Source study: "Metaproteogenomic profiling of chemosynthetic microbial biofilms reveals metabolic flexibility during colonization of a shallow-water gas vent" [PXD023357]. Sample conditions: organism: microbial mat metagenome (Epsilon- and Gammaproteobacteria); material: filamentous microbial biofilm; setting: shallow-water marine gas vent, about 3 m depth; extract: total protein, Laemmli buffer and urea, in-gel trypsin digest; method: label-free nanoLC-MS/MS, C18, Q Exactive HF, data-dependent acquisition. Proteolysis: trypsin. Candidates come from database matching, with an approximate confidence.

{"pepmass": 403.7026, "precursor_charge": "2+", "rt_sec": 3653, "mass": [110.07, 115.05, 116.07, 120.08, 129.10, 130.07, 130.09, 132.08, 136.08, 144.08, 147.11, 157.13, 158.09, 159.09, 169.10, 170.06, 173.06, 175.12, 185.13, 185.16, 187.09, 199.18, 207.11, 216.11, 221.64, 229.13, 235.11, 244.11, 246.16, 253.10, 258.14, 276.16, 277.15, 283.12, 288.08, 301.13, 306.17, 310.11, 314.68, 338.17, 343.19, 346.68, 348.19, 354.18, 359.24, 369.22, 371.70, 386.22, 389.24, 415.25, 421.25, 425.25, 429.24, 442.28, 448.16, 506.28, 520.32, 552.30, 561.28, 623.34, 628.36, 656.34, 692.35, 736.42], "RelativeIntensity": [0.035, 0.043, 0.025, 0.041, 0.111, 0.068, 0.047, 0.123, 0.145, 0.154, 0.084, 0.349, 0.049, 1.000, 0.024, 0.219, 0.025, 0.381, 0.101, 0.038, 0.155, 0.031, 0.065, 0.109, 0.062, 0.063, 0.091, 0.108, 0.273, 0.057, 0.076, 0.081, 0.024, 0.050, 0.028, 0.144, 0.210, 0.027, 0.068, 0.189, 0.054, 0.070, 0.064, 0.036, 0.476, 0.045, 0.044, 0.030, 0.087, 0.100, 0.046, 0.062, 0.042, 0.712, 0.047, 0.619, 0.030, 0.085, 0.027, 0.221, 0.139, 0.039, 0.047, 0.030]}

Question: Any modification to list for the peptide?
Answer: Yes, record oxidation on M4.

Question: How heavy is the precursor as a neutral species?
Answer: In daltons, 805.391, from (m/z − 1.00728) × 2.

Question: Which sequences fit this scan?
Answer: GGWM(ox)IAR (prob. 0.98)

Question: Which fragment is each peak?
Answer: 115.05 [b2]; 157.13 [int. IA-CO]; 158.09 [y1-NH3]; 159.09 [immonium W]; 175.12 [y1]; 185.13 [int. IA]; 216.11 [int. GW-CO]; 229.13 [y2-NH3]; 244.11 [int. GW]; 246.16 [y2]; 283.12 [b3-H2O]; 301.13 [b3]; 314.68 [y5-CH4SO²⁺]; 338.17 [y5-NH3²⁺]; 346.68 [y5²⁺]; 359.24 [y3]; 371.70 [precursor-CH4SO²⁺]; 442.28 [y4-CH4SO]; 448.16 [b4]; 506.28 [y4]; 628.36 [y5-CH4SO]; 692.35 [y5]

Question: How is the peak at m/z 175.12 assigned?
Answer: m/z 175.12 is due to y1, that is, the last residue (R), charge 1+.

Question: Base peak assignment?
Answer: The ion at m/z 159.09 is immonium W, corresponding to the immonium ion of tryptophan.

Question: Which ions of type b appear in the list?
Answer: b2, b3 and b4.